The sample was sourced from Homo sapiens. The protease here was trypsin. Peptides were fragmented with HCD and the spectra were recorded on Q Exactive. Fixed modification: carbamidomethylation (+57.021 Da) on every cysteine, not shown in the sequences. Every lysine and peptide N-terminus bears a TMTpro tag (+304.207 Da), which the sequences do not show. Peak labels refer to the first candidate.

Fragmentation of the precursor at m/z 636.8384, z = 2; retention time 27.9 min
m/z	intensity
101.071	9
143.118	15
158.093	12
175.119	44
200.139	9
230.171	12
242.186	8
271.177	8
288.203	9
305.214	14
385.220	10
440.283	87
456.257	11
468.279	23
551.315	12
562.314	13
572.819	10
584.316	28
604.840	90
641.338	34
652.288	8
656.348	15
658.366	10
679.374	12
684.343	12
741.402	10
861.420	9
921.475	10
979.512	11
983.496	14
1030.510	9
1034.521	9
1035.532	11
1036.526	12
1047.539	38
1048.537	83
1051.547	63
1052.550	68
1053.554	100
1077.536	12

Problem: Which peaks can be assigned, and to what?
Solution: 175.119 [y1 +R], 288.203 [y2 +I], 658.366 [y5 +QQN], 468.279 [b1 +Y], 158.093 [y1-NH3], 271.177 [y2-NH3], 385.220 [y3-NH3], 641.338 [y5-NH3], 741.402 [y6-CH4SO], 551.315 [b2-CH4SO], 679.374 [b3-CH4SO], 921.475 [b5-CH4SO], 440.283 [a1], 604.840 [prec-CH4SO 2+], 101.071 [imm. Q], 305.214 [tag ion]

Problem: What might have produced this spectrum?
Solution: YM(+15.99)QQNIR (confidence 99%)

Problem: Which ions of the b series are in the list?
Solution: b1.

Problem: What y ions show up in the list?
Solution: y1, y2 and y5.

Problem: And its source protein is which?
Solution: Cadherin-2 (CDH2, P19022), residues 527 to 533.